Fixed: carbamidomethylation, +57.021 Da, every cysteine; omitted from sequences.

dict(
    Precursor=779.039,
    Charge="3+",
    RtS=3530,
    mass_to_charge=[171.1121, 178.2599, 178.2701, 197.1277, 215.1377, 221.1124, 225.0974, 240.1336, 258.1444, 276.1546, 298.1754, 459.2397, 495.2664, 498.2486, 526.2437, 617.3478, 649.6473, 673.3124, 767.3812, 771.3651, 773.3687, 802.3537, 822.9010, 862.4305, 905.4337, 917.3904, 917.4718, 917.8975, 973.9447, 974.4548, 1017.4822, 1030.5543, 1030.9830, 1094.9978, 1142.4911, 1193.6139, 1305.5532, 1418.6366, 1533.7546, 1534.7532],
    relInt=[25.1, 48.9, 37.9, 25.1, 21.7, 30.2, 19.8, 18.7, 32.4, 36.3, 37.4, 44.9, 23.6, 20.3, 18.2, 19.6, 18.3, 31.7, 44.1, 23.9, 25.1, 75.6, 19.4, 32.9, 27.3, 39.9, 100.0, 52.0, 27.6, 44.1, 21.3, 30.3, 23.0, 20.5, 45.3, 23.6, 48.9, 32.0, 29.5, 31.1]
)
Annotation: 276.1546 = y2 +EK | 617.3478 = y5 +DLL | 917.4718 = y7 +HY | 459.2397 = y7(2+) | 1030.5543 = y8 +I | 1193.6139 = y9 +Y | 1533.7546 = y12 +PNE | 767.3812 = y12(2+) | 905.4337 = y14(2+) +FE | 1017.4822 = y16(2+) +SH | 171.1121 = b2 +VA | 526.2437 = b5 +MSH | 673.3124 = b6 +F | 802.3537 = b7 +E | 1142.4911 = b10 +PNE | 1305.5532 = b11 +Y | 1418.6366 = b12 +I | 917.3904 = b15(2+) +HYD | 973.9447 = b16(2+) +L | 1094.9978 = b18(2+) +LE | 258.1444 = y2-H2O | 822.9010 = y13-H2O(2+) | 498.2486 = a5 | 773.3687 = precursor-NH3(3+) | 225.0974 = int. SH | 917.8975 = b15(2+) 13C | 974.4548 = b16(2+) 13C | 1534.7532 = y12 13C
Proposed peptides:
1) VAMSHFEPNEYIHYDLLEK (0.99)
Mods: none | Explained intensity: 74% | Cleavages seen: 13 of 18 | Neutral mass: 2334.095 Da | Stretches of unproven order: V1-A2, S4-H5, P8-E10, H13-Y14

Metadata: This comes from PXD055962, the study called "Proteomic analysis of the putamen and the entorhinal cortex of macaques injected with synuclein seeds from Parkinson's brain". Conditions of this sample: organism: Papio (baboon). Digestion was done with trypsin. Fragmentation: HCD; instrument: Orbitrap Fusion Lumos.